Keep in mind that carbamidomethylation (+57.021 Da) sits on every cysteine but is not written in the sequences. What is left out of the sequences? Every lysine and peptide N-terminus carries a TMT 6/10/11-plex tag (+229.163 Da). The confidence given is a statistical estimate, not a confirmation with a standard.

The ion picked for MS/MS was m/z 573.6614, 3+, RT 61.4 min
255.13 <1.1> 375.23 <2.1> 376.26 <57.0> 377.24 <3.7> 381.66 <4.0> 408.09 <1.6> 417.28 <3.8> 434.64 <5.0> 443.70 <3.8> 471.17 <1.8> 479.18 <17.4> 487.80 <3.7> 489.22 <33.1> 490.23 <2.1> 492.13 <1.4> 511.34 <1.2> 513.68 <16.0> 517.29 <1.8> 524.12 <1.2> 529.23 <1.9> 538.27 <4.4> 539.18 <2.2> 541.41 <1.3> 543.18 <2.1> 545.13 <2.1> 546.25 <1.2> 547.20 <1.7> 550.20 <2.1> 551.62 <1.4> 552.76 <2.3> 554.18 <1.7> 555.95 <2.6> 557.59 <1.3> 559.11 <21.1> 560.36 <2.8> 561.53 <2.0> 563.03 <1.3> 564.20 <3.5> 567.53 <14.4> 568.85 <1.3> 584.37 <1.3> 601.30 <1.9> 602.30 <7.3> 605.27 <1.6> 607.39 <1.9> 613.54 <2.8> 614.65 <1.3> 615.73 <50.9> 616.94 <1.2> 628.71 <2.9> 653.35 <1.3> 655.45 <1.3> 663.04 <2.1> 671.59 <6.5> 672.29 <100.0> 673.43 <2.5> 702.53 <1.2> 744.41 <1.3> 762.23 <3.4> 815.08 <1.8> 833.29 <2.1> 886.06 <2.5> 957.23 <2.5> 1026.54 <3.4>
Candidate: VCPAGTAACLLK 99%
Mods: only the fixed ones | Molecular formula: C69[13C]8H133N17[15N]2O20S2 | Monoisotopic mass: 1717.9625 Da | Cleavages seen: 4 of 11 | Taxon: Mus musculus | Neutral mass: 1717.962 Da
Peak identities:
* 376.26 = y1
* 377.24 = y1 13C
* 381.66 = y4++
* 417.28 = y5++
* 434.64 = b7-H2O++
* 479.18 = b8++
* 489.22 = y2 or b2
* 550.20 = b9-H2O++
* 559.11 = b9++
* 602.30 = y3
* 615.73 = y10++ or b10++
* 672.29 = b11++
* 762.23 = y4
* 833.29 = y5
* 957.23 = b8

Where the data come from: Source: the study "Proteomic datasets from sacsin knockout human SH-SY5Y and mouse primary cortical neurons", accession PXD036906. organism=Mus musculus. The digestion used trypsin. Precursor fragmentation: CID. The fragment scans are low resolution (about ±0.5 m/z).